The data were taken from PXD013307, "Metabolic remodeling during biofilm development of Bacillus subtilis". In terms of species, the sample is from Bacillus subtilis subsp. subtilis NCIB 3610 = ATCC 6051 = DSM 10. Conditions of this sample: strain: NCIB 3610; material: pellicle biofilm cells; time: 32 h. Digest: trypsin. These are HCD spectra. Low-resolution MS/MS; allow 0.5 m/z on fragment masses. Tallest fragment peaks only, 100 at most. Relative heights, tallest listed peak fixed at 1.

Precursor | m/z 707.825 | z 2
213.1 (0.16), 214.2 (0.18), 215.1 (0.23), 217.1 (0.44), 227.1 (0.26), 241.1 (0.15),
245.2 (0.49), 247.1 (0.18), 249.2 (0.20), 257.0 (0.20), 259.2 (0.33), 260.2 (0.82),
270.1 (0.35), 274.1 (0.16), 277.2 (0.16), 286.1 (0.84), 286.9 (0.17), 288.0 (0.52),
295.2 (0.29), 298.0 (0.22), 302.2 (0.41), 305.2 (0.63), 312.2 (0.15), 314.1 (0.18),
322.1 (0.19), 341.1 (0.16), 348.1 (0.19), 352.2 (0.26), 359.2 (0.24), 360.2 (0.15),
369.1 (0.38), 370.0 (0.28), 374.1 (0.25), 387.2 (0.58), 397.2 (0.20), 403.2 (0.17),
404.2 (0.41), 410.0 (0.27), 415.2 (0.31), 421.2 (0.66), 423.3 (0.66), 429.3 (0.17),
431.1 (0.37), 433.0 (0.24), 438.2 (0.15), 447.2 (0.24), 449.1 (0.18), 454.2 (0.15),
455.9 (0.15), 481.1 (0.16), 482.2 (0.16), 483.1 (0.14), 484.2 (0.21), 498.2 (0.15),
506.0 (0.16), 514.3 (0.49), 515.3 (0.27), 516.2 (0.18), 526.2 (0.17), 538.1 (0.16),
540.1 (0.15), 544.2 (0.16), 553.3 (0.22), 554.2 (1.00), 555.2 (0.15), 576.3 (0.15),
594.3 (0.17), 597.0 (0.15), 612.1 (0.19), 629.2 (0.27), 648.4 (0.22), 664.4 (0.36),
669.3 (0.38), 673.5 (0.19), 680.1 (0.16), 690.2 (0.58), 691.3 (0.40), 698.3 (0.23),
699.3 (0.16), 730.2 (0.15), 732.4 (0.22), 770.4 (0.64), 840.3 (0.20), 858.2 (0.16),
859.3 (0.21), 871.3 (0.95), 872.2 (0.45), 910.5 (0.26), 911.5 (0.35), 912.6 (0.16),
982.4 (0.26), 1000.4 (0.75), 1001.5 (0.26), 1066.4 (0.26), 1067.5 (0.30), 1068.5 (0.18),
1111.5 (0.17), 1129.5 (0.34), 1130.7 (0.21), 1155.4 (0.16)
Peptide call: IGDEETTDMYLK (confidence 99%)
Chemical formula: C60H95N13O24S | Monoisotopic mass: 1413.6334 Da | Explained intensity: 33% | Cleavages seen: 8 of 11 | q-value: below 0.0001 | Species: Bacillus subtilis
Peak annotations: 260.2 (y2), 286.1 (b3), 387.2 (a4), 397.2 (b4-H2O), 415.2 (b4), 423.3 (y3), 526.2 (b5-H2O), 544.2 (b5), 554.2 (y4), 555.2 (y4 iso1), 669.3 (y5), 770.4 (y6), 871.3 (y7), 872.2 (y7 iso1), 982.4 (y8-H2O), 1000.4 (y8), 1001.5 (y8 iso1), 1111.5 (y9-H2O), 1129.5 (y9), 1130.7 (y9 iso1), 1155.4 (b10)